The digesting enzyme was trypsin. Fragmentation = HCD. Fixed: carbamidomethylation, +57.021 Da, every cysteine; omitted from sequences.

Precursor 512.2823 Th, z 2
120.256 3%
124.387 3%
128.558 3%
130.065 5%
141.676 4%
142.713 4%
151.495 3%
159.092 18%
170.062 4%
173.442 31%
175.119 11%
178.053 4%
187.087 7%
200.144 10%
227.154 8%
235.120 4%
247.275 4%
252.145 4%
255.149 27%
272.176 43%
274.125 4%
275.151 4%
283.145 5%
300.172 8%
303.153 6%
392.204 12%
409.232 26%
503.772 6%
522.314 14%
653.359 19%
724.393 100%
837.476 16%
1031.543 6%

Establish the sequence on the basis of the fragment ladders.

Precursor m/z 512.2823 at 2+ works out to 1022.550 Da neutral mass.

y ions: C-terminus first, starting mass water plus a proton (19.018):
y1 175.119: +156.101 = R
y3 409.232: +234.113 = perhaps A + Y, or F + S, or H + P (order unknown)
y4 522.314: +113.082 = L/I
y5 653.359: +131.045 = M
y6 724.393: +71.034 = A
y7 837.476: +113.083 = L/I
From the final y ion to the whole peptide (MH+): 186.08 = W

From these steps alone: WLAML[234.113]R. Read L as L or I.

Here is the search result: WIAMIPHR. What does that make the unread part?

Gap 234.113 -> PH (234.112)
Total: 1022.548 Da calculated, 1022.550 Da from the precursor.

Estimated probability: 0.99
Fragment ions:
  159.092 immonium W
  175.119 y1
  235.120 internal-PH
  272.176 a2
  300.172 b2
  392.204 y3-NH3
  409.232 y3
  503.772 precursor-NH3^2
  522.314 y4
  653.359 y5
  724.393 y6
  837.476 y7